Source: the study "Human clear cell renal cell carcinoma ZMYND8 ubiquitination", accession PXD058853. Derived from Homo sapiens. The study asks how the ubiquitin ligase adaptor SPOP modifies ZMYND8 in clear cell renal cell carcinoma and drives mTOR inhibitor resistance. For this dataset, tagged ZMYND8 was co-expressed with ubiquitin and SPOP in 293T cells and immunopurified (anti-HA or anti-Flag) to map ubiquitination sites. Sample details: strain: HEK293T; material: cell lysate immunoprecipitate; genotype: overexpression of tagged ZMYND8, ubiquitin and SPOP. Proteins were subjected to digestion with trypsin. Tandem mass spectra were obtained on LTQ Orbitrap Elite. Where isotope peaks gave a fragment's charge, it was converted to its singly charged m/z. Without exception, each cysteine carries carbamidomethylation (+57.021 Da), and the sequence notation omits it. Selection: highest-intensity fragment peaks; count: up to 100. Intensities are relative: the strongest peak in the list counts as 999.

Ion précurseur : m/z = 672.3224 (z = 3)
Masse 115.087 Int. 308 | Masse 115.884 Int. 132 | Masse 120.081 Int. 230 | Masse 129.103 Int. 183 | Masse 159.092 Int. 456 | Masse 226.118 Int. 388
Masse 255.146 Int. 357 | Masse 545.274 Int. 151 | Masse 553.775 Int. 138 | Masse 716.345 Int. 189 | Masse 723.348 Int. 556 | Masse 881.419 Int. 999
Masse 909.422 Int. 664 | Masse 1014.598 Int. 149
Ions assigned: 881.419: y7 | 553.775: y9(2+) | 723.348: b6 | 909.422: b7 | 226.118: int(PQ) | 716.345: int(PDKPMF) | 120.081: imm(F) | 159.092: imm(W)
Proposed sequence: KGFDFQWPQPDKPMFF - low, 60%
Measured neutral mass: 2013.945 Da